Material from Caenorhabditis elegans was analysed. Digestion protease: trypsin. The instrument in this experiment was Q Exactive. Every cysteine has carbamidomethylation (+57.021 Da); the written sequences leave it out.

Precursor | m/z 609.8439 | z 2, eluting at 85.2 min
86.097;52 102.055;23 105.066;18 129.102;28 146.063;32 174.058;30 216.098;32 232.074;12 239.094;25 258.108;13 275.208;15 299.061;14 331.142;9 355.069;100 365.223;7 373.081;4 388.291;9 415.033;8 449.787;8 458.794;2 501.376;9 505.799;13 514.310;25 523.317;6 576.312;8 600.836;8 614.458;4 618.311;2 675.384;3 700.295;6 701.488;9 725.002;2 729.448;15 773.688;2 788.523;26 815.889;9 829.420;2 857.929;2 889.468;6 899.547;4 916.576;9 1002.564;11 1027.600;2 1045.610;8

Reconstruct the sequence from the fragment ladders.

The precursor, m/z 609.8439 with charge state 2+, has neutral mass 1217.673 Da.

y-ion series, C-terminus onward, starting at 19.018 (water plus a proton):
y2 275.208: +256.190 = maybe K + K
y3 388.291: +113.083 = L/I
y4 501.376: +113.085 = L/I
y5 614.458: +113.082 = L/I
y6 701.488: +87.030 = S
y7 788.523: +87.035 = S
y8 916.576: +128.053 = Q
y9 1045.610: +129.034 = E
MH+ - last y ion: 173.07 = M with the terminal +42.01

These steps get as far as (ac)-MEQSSLLL<gap 256.190>, leaving the gaps open. L = Leu or Ile.

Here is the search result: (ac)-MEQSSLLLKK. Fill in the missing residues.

- KK: calculated 256.190, observed 256.190
Peptide mass: 1217.669 Da (calculated).

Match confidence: confident, 99%
Matched peaks: 275.21 = y2, 388.29 = y3, 501.38 = y4, 614.46 = y5, 701.49 = y6, 788.52 = y7, 916.58 = y8, 458.79 = y8^2+, 1045.61 = y9, 523.32 = y9^2+, 174.06 = b1, 129.10 = y1-H2O, 899.55 = y8-NH3, 449.79 = y8-H2O^2+, 1027.60 = y9-H2O, 514.31 = y9-H2O^2+, 700.30 = b6-H2O, 146.06 = a1, 600.84 = precursor-H2O^2+, 216.10 = internal QS, 258.11 = internal EQ, 86.10 = imm L/I, 102.06 = imm E